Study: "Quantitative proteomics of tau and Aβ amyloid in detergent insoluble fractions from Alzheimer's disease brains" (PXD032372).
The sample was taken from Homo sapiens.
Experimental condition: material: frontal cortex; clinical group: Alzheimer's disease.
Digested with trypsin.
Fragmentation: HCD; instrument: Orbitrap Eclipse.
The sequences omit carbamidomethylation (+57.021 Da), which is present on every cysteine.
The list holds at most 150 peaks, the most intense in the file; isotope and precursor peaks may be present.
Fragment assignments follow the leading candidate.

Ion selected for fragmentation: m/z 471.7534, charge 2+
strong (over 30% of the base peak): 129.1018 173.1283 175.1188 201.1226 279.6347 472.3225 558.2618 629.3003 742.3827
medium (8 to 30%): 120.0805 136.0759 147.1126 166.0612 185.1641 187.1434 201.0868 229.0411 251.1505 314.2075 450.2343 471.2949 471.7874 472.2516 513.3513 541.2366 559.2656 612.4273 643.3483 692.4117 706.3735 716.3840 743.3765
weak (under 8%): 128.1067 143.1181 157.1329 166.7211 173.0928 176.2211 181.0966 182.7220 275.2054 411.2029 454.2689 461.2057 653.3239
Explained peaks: 175.1188 = y1 +R, 461.2057 = y4 +GND, 558.2618 = y5 +P, 279.6347 = y5 2+, 629.3003 = y6 +A, 742.3827 = y7 +L, 201.1226 = b2 +TV, 314.2075 = b3 +L, 541.2366 = y5-NH3, 173.1283 = a2, 559.2656 = y5 13C
Peptide: TVLAPGNDR, 99%
Formula: C39H67N13O14 | Backbone bonds with an ion: 5 of 8 | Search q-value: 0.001 | Protein match: MAP/microtubule affinity-regulating kinase 4 (MARK4, Q96L34) | Protein's organism: Homo sapiens | Stretches of unproven order: T1-V2, G6-D8